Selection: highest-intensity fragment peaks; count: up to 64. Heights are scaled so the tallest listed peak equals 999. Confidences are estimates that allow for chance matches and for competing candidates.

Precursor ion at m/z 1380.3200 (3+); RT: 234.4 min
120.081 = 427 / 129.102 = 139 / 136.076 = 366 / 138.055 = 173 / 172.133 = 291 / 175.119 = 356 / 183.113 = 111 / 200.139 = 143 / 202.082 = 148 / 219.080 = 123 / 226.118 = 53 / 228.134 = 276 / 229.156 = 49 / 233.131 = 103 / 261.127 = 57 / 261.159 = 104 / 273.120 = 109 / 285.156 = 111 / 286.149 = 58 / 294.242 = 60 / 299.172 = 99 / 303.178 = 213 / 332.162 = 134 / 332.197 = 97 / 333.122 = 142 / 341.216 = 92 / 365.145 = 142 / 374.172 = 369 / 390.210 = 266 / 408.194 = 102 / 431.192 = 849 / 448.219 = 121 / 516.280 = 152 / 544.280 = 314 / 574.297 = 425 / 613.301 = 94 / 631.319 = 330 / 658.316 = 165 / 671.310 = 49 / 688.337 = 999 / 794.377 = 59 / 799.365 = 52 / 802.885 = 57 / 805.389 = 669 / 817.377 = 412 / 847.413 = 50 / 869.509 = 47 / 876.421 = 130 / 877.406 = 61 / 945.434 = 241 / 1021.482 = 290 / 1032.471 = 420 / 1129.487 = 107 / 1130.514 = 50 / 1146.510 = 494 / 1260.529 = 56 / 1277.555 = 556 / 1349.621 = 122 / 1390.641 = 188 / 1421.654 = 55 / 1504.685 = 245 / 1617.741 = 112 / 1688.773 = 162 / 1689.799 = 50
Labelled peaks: y1 +R 175.119 | y2 +Q 303.178 | y3 +S 390.210 | y5 +PS 574.297 | y6 +G 631.319 | y7 +G 688.337 | y8 +E 817.377 | y9 +Q 945.434 | y10 +S 1032.471 | y11 +N 1146.510 | y12 +M 1277.555 | y13 +I 1390.641 | y14 +N 1504.685 | b2 +QV 228.134 | b4 +YG 448.219 | y2-NH3 286.149 | y6-H2O 613.301 | y7-NH3 671.310 | y8-H2O 799.365 | y11-NH3 1129.487 | y12-NH3 1260.529 | b3-NH3 374.172 | b4-NH3 431.192 | b5-NH3 544.280 | b6-H2O 658.316 | b7-H2O 805.389 | b8-H2O 876.421 | b8-NH3 877.406 | b13-NH3 1421.654 | b19-H2O++ 1021.482 | a2 200.139 | internal SN 202.082 | internal LF 261.159 | internal SNA 273.120 | internal ALN 299.172 | internal LFA 332.197 | internal MNS 333.122 | internal LNI 341.216 | immonium F 120.081 | immonium Y 136.076
Best match: QVYGLN[Deamidated]FASKEEATTFSNAMLFALNIMNSQEGGPSSQR
Conf.: moderate, 75%
Other candidates: QVYGLNFASKEEATTFSN[Deamidated]AMLFALNIMNSQEGGPSSQR (very weak, 10%)
Taxon: Homo sapiens

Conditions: Species sampled: Homo sapiens. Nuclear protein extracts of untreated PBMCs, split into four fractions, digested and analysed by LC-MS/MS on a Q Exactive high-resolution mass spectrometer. Sample conditions: material: peripheral blood mononuclear cells; treatment: untreated control; extract: nuclear proteins; method: Q Exactive LC-MS/MS. The digestion used trypsin. Fragmented by HCD.